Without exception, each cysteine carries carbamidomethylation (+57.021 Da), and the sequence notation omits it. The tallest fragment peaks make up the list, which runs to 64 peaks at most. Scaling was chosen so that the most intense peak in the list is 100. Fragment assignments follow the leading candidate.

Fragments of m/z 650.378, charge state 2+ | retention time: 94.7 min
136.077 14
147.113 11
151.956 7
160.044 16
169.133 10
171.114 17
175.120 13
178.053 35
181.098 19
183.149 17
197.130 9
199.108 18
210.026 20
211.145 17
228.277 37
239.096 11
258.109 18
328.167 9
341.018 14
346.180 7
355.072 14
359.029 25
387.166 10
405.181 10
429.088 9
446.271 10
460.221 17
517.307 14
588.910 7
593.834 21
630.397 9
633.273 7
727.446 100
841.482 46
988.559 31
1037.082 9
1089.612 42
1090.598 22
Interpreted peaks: 175.120 (y1 +R); 446.271 (y4 +GIT); 517.307 (y5 +A); 630.397 (y6 +I); 727.446 (y7 +P); 841.482 (y8 +N); 988.559 (y9 +F); 1089.612 (y10 +T); 593.834 (y11++ +P); 211.145 (b2 +IP); 183.149 (a2); 171.114 (int. GI); 181.098 (int. PT-H2O); 199.108 (int. PT); 328.167 (int. PTF-H2O); 346.180 (int. PTF); 460.221 (int. PTFN)
Hits: {"IPTFNPIAGITR": "99%"}
Modified residues: none; Molecular formula: C60H98N16O16; Theoretical neutral mass: 1298.7347 Da; Intensity explained: 56%

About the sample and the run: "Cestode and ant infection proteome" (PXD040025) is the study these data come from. Sample origin: Temnothorax nylanderi. Protein cleavage by trypsin. Data were collected with HCD fragmentation on Q Exactive HF.